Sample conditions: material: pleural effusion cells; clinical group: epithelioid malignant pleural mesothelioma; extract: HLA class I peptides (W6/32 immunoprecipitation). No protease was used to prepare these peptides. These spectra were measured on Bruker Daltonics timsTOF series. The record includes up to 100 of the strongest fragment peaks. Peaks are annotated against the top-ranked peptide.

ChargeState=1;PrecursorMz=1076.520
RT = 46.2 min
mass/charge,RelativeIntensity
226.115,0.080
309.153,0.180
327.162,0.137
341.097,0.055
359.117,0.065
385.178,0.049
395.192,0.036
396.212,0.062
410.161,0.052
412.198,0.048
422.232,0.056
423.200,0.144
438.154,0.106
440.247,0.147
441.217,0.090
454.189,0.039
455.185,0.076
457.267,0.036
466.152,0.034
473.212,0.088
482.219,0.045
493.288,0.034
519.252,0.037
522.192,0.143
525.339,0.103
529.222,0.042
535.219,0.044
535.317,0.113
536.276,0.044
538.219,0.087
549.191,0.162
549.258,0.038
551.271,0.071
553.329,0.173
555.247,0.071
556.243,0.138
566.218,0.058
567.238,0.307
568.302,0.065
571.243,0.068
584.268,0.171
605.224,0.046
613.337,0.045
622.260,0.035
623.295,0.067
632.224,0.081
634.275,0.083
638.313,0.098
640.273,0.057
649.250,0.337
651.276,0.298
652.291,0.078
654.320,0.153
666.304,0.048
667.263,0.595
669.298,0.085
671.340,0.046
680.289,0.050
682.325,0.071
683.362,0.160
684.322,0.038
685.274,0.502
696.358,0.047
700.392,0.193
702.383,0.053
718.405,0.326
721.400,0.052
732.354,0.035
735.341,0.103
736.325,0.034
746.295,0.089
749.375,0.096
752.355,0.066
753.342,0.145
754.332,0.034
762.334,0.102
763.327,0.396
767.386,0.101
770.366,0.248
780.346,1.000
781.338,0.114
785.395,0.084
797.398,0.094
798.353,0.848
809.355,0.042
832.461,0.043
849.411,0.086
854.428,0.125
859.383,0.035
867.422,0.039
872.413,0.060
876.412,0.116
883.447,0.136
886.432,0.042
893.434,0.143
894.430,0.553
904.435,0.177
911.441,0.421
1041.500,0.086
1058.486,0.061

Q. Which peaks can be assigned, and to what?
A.
m/z 493.288: y(4)
m/z 718.405: y(6) +PQ
m/z 832.461: y(7) +N
m/z 359.117: b(3) +EDN
m/z 685.274: b(6) +PQT
m/z 798.353: b(7) +L
m/z 911.441: b(8) +L
m/z 700.392: y(6)-H2O
m/z 438.154: b(4)-H2O
m/z 566.218: b(5)-H2O
m/z 667.263: b(6)-H2O
m/z 780.346: b(7)-H2O
m/z 781.338: b(7)-NH3
m/z 893.434: b(8)-H2O
m/z 894.430: b(8)-NH3
m/z 770.366: a(7)
m/z 883.447: a(8)
m/z 1058.486: p-H2O
m/z 309.153: PQT-H2O internal
m/z 327.162: PQT internal
m/z 440.247: PQTL internal
m/z 455.185: DNPQ internal
m/z 553.329: PQTLL internal

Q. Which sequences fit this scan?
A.
1. EDNPQTLLF [high, 99%]